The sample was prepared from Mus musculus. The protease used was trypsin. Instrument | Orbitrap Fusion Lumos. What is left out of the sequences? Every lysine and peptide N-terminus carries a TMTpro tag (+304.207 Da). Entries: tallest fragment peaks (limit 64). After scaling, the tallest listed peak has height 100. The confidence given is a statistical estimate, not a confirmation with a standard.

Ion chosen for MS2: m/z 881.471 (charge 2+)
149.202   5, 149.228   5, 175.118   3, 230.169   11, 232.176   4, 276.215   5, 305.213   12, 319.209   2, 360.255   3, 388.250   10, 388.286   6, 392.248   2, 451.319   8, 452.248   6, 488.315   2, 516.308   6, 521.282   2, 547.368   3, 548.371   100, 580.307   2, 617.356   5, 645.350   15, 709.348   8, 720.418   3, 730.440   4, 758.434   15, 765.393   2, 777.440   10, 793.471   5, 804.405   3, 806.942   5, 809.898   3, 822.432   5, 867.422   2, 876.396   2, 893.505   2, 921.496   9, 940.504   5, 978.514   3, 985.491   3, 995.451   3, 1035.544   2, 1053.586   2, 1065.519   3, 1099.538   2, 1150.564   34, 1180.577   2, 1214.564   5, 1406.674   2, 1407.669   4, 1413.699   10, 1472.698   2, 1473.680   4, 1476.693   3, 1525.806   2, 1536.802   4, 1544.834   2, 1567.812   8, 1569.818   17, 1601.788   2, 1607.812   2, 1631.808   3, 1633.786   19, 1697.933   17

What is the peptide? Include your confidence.
M(ox)QELYGGDPK
Est. probability: 99%

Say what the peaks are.
tag ion 305.213; y1 451.319; b1 452.248; b2-CH4SO 516.308; y2 548.371; b2 580.307; b3-CH4SO 645.350; b3 709.348; y4 720.418; b4-CH4SO 758.434; y5 777.440; b4 822.432; b5-CH4SO 921.496; y6 940.504; b6-CH4SO 978.514; b5 985.491; b7-CH4SO 1035.544; y7 1053.586; b7 1099.538; b8-CH4SO 1150.564; b8 1214.564

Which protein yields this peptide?
17S U2 SnRNP complex component HTATSF1 (Htatsf1, Q8BGC0), residues 18 to 27.

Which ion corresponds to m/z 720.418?
Ion y4 is the peak at m/z 720.418: the last 4 residues (GDPK), charge 1+.